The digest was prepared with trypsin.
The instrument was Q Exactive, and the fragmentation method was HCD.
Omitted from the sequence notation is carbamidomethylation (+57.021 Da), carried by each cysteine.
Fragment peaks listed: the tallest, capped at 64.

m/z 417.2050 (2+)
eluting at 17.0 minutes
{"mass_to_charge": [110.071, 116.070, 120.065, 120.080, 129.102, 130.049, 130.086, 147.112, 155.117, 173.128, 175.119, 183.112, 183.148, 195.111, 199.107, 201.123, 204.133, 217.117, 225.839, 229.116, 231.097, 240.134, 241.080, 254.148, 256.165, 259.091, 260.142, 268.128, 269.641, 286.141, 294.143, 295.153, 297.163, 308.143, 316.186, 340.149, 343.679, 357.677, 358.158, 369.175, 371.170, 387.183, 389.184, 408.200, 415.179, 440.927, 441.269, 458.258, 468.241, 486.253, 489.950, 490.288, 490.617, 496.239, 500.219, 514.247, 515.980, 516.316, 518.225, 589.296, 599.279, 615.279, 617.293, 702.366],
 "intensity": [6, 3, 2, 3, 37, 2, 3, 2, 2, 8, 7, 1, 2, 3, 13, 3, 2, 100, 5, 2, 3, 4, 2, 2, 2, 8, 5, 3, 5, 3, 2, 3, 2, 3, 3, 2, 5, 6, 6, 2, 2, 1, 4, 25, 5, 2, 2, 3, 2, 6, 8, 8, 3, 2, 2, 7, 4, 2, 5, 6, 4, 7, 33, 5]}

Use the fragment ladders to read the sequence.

Taking the precursor at m/z 417.2050 with its charge of 2+, we get a neutral mass of 832.395 Da.

y series, C-terminal end first, starting from the mass of water plus a proton (19.018):
y1 120.065: +101.047 = T
y2 217.117: +97.052 = P
y3 316.186: +99.069 = V
y ion 702.366: +386.180 = a gap (residues unknown)
Delta mass, final y ion to intact peptide (MH+): 131.04 = M

The b ions, taken from the N-terminus, build up from a proton (1.007):
b2 260.142: +259.135 = tentatively K + M, order unknown
b3 389.184: +129.042 = E
b4 518.225: +129.041 = E
b5 617.293: +99.068 = V
Subtracting water and the last b ion from MH+: 198.10 = tentatively P + T, order unknown

Given the precursor mass, the b ion at 260.142 and the y ion at 702.366 break bonds that are 128.10 apart: K

The peptide comes out as MKEEVPT, calculated mass 832.400 Da.

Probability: 0.99
Fragment matches: y1 at 120.065; y2-H2O at 199.107; int(EV-CO) at 201.123; y2 at 217.117; int(EV) at 229.116; int(EE-CO) at 231.097; int(EE-H2O) at 241.080; int(EE) at 259.091; b2 at 260.142; y3 at 316.186; int(EEV-H2O) at 340.149; b6²⁺ at 357.677; int(EEV) at 358.158; int(KEE-H2O) at 369.175; b3-H2O at 371.170; int(KEE) at 387.183; b3 at 389.184; prec-H2O²⁺ at 408.200; int(KEEV) at 486.253; b4-H2O at 500.219; b4 at 518.225; a5 at 589.296; b5-H2O at 599.279; b5 at 617.293; y6 at 702.366